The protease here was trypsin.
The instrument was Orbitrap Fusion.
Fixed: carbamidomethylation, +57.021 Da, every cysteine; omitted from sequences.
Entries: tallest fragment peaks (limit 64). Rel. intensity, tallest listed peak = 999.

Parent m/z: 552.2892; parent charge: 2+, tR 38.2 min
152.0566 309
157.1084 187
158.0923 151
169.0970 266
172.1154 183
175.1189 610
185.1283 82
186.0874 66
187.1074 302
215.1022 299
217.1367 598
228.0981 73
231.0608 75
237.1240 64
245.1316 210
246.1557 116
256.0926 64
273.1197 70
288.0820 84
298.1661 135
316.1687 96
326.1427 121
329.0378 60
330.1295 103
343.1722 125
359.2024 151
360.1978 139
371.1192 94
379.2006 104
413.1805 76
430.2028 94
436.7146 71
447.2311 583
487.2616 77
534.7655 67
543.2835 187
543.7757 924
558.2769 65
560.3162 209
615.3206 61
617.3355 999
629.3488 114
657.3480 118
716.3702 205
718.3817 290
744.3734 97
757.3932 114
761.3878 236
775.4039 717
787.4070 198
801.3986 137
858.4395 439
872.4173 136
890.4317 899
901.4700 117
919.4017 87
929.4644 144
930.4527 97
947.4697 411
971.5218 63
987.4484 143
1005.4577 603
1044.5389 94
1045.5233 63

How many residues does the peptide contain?
10 amino acid residues.

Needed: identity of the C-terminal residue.
The residue is arginine (R).

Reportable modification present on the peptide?
No reportable modification.

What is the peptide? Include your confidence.
RWGASVSGQR
Estimated probability: 99%

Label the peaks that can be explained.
{"y1-H2O": 157.1084, "y1-NH3": 158.0923, "y1": 175.1189, "int. SGQ": 273.1197, "y3-NH3": 343.1722, "y3": 360.1978, "y4-NH3": 430.2028, "y4": 447.2311, "prec-H2O^2": 543.2835, "prec-NH3^2": 543.7757, "b5": 558.2769, "y6-H2O": 615.3206, "a6": 629.3488, "b6": 657.3480, "b7": 744.3734, "y8": 761.3878, "b8": 801.3986, "b9": 929.4644, "y9": 947.4697}
Probably mixed in: MLAATQQPSR, charge 2, m/z 551.79; its peaks: b2 245.1316, b3 316.1687, y3 359.2024, y4 487.2616, y6 716.3702, y7 787.4070, y8 858.4395, y9 971.5218